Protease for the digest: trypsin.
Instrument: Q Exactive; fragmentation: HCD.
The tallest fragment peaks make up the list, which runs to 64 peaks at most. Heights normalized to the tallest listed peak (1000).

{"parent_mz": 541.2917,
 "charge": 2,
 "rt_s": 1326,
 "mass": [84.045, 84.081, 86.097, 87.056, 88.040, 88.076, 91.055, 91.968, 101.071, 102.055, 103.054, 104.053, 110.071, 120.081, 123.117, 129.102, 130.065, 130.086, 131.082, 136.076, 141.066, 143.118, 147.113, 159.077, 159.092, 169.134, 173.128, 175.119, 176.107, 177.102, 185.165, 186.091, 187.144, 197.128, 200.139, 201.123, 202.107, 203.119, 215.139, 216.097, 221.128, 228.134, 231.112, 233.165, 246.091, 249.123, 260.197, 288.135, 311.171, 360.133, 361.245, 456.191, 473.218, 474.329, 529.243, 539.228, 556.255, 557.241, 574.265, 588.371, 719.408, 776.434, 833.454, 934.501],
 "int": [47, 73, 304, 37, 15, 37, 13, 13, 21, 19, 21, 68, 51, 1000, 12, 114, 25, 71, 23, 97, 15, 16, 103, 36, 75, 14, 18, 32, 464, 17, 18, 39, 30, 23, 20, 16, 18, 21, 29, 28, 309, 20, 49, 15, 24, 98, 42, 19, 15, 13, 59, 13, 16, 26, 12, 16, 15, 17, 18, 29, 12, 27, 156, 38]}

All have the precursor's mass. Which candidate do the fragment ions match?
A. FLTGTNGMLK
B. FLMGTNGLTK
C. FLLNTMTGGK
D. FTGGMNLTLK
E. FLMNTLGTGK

Best fit: D

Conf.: high
Labelled peaks: K-NH3 immonium (84.08); L/I immonium (86.10); N immonium (87.06); M immonium (104.05); F immonium (120.08); y(1)-H2O (129.10); y(1)-NH3 (130.09); int(TG-CO) (131.08); int(TG-H2O) (141.07); y(1) (147.11); int(TG) (159.08); int(LT-CO) (187.14); int(LT-H2O) (197.13); int(NL-CO) (200.14); int(LT) (215.14); int(TGG) (216.10); a(2) (221.13); int(NL) (228.13); b(2)-H2O (231.11); int(MN) (246.09); b(2) (249.12); y(2) (260.20); b(3)-H2O (288.14); int(GGMN) (360.13); y(3) (361.25); y(4) (474.33); y(5) (588.37); y(6) (719.41); y(7) (776.43); y(8) (833.45); y(9) (934.50)